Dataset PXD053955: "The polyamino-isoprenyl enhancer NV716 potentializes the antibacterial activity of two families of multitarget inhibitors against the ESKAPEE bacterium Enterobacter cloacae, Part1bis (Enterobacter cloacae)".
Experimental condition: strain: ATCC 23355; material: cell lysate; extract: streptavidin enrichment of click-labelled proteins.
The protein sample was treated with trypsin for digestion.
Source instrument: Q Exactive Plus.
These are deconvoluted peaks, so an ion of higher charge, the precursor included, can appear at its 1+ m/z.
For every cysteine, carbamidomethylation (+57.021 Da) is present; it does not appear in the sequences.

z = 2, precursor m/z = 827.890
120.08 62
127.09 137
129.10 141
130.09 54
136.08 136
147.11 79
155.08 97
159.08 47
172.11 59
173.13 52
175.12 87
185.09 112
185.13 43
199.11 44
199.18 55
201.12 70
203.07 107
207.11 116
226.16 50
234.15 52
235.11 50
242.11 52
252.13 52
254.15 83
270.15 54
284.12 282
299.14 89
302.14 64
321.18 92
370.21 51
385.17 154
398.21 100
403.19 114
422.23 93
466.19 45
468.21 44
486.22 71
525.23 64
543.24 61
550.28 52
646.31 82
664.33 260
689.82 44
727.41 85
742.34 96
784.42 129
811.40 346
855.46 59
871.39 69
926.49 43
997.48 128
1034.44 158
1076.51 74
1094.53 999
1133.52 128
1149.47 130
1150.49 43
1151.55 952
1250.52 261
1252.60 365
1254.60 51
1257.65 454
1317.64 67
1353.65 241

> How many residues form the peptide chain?
The peptide has 15 residues.

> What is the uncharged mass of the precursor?
Evaluating 2 × (m/z − 1.00728) gives 1653.765 Da.

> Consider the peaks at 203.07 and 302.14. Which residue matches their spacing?
A residue mass of 99.07, that of valine (V), matches the observed gap of 99.07.

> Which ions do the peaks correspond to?
120.08 immonium F, 127.09 int GP-CO, 129.10 y1-H2O, 130.09 y1-NH3, 147.11 y1, 155.08 int GP, 159.08 int TG, 173.13 int VT-CO, 201.12 int VT, 203.07 b2, 234.15 y2, 284.12 b3-H2O, 302.14 b3, 321.18 y3, 385.17 b4-H2O, 403.19 b4, 422.23 y4, 486.22 b5-H2O, 543.24 b6-H2O, 550.28 y5, 664.33 y6, 811.40 y7, 997.48 y8, 1076.51 y9-H2O, 1094.53 y9, 1151.55 y10, 1252.60 y11, 1353.65 y12

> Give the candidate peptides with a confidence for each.
DSVTTGPWFNQTSSK (0.99)

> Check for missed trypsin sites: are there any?
No missed cleavages.

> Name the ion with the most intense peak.
The ion y9 gives the peak at m/z 1094.53; it corresponds to the last 9 residues (PWFNQTSSK), charge 1+.

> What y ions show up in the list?
y1, y2, y3, y4, y5, y6, y7, y8, y9, y10, y11 and y12.

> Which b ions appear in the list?
b2, b3 and b4.